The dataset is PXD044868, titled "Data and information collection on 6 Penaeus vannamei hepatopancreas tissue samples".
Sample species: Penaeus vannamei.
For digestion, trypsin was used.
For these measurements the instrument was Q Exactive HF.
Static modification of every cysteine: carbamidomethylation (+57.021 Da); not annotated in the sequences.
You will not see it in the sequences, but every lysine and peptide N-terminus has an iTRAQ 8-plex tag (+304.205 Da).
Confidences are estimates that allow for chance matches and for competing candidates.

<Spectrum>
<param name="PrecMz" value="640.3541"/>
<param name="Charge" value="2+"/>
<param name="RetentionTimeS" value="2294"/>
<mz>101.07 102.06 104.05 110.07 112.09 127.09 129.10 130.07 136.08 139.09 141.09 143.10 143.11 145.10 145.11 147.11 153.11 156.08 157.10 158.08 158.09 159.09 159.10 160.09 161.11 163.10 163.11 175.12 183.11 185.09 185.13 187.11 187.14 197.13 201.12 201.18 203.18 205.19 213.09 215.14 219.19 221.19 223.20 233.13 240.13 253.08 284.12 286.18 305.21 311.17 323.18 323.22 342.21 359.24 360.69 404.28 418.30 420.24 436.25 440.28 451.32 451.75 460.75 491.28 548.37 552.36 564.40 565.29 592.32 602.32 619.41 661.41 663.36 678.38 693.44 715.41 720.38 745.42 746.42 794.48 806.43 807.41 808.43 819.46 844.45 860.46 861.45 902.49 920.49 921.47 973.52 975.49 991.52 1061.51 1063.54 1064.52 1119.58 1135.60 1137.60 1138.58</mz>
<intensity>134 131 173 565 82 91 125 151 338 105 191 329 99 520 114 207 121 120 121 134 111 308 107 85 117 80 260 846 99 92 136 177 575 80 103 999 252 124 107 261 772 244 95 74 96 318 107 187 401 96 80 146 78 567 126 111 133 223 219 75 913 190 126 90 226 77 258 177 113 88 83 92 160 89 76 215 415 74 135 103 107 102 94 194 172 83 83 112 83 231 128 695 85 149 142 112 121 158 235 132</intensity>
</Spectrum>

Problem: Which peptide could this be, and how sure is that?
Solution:
- MELQDLAR - 0.99

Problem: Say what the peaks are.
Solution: 175.12 = y1 +R; 359.24 = y3 +LA; 602.32 = y5 +QD; 715.41 = y6 +L; 844.45 = y7 +E; 436.25 = b1 +M; 565.29 = b2 +E; 678.38 = b3 +L; 806.43 = b4 +Q; 921.47 = b5 +D; 158.09 = y1-17; 342.21 = y3-17; 101.07 = imm. Q; 102.06 = imm. E; 104.05 = imm. M; 112.09 = imm. R-17
Apparently also in the isolation window: DATAGVTAMTEIK, 3+, precursor 639.36. Ions: 451.32 = y1; 491.28 = b2; 564.40 = y2; 592.32 = b3; 663.36 = b4; 693.44 = y3; 720.38 = b5